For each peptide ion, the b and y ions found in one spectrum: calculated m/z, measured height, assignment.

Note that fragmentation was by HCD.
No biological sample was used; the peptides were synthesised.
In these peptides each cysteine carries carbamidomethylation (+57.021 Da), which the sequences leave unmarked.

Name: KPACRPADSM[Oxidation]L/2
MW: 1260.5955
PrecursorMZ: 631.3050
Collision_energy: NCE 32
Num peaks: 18
132.10 4 y1+
226.15 18 b2+
279.14 6 y2+
297.19 4 b3+
366.17 10 y3+
448.72 23 b8++
457.22 4 b4+
492.24 6 b9++
565.76 20 b10++
567.26 60 y10++
613.32 8 b5+
649.29 10 y6+
805.39 5 y7+
896.44 21 b8+
965.42 18 y8+
983.47 5 b9+
1036.46 41 y9+
1133.51 100 y10+

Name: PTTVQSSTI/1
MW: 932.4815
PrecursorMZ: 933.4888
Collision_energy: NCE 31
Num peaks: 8
199.11 23 b2+
233.15 12 y2+
300.16 100 b3+
399.22 80 b4+
527.28 82 b5+
535.27 36 y5+
614.31 38 b6+
701.35 11 b7+

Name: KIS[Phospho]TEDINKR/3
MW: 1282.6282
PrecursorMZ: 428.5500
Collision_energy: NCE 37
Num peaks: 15
175.12 48 y1+
209.13 6 y3++
242.19 19 b2+
265.67 13 y4++
303.21 33 y2+
323.19 6 y5++
387.71 3 y6++
417.26 100 y3+
438.23 3 y7++
510.23 2 b4+
530.34 31 y4+
645.37 30 y5+
754.30 5 b6+
774.41 10 y6+
875.46 3 y7+

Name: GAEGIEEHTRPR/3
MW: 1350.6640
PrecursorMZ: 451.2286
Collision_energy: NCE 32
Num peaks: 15
129.07 23 b2+
175.12 11 y1+
258.11 3 b3+
265.16 2 y4++
272.17 13 y2+
315.13 2 b4+
333.69 13 y5++
398.21 18 y6++
462.74 40 y7++
519.28 15 y8++
529.32 4 y4+
547.79 100 y9++
612.31 58 y10++
666.38 2 y5+
795.42 2 y6+

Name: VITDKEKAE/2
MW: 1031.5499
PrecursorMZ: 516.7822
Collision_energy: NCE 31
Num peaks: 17
148.06 8 y1+
213.16 34 b2+
219.10 8 y2+
314.21 3 b3+
347.19 8 y3+
360.18 2 y6++
410.71 40 y7++
443.26 5 b8++
467.25 29 y8++
476.24 6 y4+
604.33 12 y5+
686.37 4 b6+
719.36 14 y6+
814.47 4 b7+
820.40 100 y7+
885.50 3 b8+
933.49 6 y8+

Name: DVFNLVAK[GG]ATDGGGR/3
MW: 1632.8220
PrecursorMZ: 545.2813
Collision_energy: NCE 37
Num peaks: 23
175.12 8 y1+
215.10 32 b2+
232.14 2 y2+
281.63 2 y6++
289.16 5 y3+
317.15 2 y7++
346.18 86 y4+
362.17 8 b3+
438.22 13 y8++
461.21 38 y5+
473.74 14 y9++
476.21 7 b4+
523.27 5 y10++
562.26 65 y6+
579.81 1 y11++
589.30 10 b5+
633.30 100 y7+
688.37 1 b6+
759.40 2 b7+
875.43 25 y8+
946.47 64 y9+
1045.54 22 y10+
1158.62 5 y11+

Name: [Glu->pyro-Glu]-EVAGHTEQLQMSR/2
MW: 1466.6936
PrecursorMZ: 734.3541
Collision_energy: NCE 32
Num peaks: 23
175.12 17 y1+
262.15 16 y2+
282.14 8 b3+
339.17 2 b4+
393.19 21 y3+
476.23 51 b5+
521.25 26 y4+
565.27 33 y9++
577.27 23 b6+
593.79 16 y10++
629.30 17 y11++
634.33 24 y5+
706.32 14 b7+
762.39 33 y6+
834.37 16 b8+
891.44 57 y7+
947.46 8 b9+
992.48 100 y8+
1075.52 10 b10+
1129.54 7 y9+
1186.56 5 y10+
1206.56 3 b11+
1257.60 2 y11+